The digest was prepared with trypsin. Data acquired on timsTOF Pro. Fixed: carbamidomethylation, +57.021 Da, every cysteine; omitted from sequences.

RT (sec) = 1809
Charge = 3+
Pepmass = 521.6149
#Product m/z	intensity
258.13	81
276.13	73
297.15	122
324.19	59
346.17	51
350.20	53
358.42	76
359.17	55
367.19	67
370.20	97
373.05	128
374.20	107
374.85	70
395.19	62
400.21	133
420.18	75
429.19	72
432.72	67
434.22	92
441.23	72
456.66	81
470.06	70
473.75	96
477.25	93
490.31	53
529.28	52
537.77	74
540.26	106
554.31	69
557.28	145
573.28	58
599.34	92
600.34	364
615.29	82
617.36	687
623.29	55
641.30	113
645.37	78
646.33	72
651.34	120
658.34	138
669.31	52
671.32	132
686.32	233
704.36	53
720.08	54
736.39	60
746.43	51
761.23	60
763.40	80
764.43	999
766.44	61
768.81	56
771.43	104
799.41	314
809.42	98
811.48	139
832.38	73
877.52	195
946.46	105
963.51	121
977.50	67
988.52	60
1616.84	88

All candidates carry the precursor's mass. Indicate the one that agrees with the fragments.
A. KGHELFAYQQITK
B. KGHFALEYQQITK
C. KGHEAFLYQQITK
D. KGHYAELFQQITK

The answer is KGHYAELFQQITK, option D.

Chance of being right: 99%
Fragment ions: 276.13 = int. FQ | 374.20 = y6-NH3^2+ | 400.21 = b7^2+ | 429.19 = int. GHYA | 473.75 = b8^2+ | 537.77 = b9^2+ | 540.26 = b5-NH3 | 557.28 = b5 | 600.34 = y5-NH3 | 617.36 = y5 | 658.34 = b11^2+ | 669.31 = b6-NH3 | 686.32 = b6 | 746.43 = y6-H2O | 764.43 = y6 | 799.41 = b7 | 877.52 = y7